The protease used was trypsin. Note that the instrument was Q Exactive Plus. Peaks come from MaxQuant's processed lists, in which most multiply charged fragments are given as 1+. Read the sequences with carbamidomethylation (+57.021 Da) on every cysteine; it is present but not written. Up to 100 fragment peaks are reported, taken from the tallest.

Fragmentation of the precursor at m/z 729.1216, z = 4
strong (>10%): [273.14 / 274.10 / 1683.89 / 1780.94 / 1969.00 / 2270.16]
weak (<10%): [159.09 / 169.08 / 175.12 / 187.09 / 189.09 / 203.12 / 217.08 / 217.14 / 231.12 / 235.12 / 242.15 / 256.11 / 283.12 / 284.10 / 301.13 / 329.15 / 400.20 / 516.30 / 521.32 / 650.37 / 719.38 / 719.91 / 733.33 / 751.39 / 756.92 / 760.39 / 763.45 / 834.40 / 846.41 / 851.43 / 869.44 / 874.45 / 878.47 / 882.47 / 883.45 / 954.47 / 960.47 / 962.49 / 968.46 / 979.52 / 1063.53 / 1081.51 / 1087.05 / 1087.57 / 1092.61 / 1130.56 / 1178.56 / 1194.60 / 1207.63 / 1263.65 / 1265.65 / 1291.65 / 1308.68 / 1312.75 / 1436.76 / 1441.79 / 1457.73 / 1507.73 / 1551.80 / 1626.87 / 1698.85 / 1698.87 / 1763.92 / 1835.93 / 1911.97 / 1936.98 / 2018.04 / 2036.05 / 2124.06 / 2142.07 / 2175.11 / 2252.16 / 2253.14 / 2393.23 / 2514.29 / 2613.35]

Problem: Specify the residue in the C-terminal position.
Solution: K = lysine.

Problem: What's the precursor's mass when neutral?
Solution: Mass (neutral) 2912.457 Da, computed as (m/z − 1.00728) × 4.

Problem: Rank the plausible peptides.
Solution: NWVMIPHVTHFDKTDITDLEAFRK (0.99)

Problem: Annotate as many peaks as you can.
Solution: Imm-W 159.09, a_2 273.14, b_2-18 283.12, b_2-17 284.10, b_2 301.13, b_3 400.20, y_4 521.32, y_5 650.37, y_6 763.45, y_7 878.47, b_8-17 960.47, y_8-17 962.49, y_8 979.52, y_18^2 1087.05, y_9 1092.61, y_10 1207.63, y_11-17 1291.65, y_11 1308.68, y_12 1436.76, y_13 1551.80, y_14 1698.87, y_15 1835.93, y_16 1936.98, y_17-18 2018.04, y_17 2036.05, y_19-18 2252.16, y_19-17 2253.14, y_19 2270.16, y_21 2514.29, y_22 2613.35

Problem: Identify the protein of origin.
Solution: Acetyltransferase component of pyruvate dehydrogenase complex (aceF, A0A330G8K1), residues 422 to 445; number of other genes with the same peptide: 1.

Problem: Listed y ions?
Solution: y4, y5, y6, y7, y8, y9, y10, y11, y12, y13, y14, y15, y16, y17, y18, y19, y21 and y22.

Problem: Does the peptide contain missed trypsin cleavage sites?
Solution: The count is 2, after K13 and R23.

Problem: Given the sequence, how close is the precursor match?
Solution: The deviation from the calculated m/z of 729.1234 is -2.4 ppm.